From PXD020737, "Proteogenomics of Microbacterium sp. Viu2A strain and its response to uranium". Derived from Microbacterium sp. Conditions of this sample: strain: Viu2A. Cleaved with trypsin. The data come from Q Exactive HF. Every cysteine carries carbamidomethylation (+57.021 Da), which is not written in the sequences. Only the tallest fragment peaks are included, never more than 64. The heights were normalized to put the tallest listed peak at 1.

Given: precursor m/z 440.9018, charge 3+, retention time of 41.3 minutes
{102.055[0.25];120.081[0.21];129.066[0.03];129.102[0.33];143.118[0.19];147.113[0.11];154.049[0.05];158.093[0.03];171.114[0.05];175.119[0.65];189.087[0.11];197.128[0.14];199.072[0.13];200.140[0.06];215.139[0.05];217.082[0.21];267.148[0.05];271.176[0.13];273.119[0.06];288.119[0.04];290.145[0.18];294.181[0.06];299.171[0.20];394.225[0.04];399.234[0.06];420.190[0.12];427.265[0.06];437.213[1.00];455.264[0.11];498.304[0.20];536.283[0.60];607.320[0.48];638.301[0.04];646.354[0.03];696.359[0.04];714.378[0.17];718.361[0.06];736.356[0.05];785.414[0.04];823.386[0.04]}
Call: AKAAGVSEAVFDR - confident
Molecular formula: C57H93N17O19 | Precursor mass error: +0.2 ppm | Explained intensity: 82% | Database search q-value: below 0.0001 | Precursor neutral mass: 1319.684 Da | Order not fixed by the main ion series: A1-K2, A4-G5
Fragment annotation:
immonium E: 102.055
immonium F: 120.081
AG internal: 129.066
AV-CO internal: 143.118
y1-NH3: 158.093
AV internal: 171.114
y1: 175.119
SE-CO internal: 189.087
SE-H2O internal: 199.072
b2: 200.140
SE internal: 217.082
b3: 271.176
y2-NH3: 273.119
SEA internal: 288.119
y2: 290.145
AAGV internal: 299.171
b5: 399.234
y3-NH3: 420.190
y3: 437.213
b6: 498.304
y4: 536.283
y5: 607.320
b8: 714.378
y6: 736.356
b9: 785.414
y7: 823.386